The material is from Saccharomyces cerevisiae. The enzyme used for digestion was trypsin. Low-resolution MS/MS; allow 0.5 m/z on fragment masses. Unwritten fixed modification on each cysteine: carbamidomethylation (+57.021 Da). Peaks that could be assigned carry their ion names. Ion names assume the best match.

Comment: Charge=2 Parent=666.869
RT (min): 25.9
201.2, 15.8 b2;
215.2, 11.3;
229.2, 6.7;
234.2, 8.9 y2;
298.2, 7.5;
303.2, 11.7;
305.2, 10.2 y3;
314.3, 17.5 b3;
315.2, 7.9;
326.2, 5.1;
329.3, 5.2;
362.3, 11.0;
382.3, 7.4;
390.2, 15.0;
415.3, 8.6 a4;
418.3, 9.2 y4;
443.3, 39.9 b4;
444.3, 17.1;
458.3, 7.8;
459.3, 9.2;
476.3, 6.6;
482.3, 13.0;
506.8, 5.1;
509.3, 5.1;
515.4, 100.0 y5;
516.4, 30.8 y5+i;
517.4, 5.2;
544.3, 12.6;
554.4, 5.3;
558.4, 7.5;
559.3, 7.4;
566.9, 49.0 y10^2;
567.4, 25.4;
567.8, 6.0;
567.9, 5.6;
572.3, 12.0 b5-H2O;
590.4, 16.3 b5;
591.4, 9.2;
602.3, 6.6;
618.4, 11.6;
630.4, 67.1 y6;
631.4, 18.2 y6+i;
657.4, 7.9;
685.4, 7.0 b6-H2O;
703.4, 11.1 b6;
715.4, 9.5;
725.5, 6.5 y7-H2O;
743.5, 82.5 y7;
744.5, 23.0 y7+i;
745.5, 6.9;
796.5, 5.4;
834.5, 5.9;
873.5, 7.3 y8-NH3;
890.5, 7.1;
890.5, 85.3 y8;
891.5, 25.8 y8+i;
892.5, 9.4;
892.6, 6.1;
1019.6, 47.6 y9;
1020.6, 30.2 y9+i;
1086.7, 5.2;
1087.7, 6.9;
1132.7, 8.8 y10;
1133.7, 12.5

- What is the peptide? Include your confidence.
  #1 SLLEFLDPIASK - fairly high

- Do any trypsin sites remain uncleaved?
  Count: 0.

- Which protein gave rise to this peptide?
  Glycerophosphocholine acyltransferase 1 (GPC1, P48236), residues 21 to 32.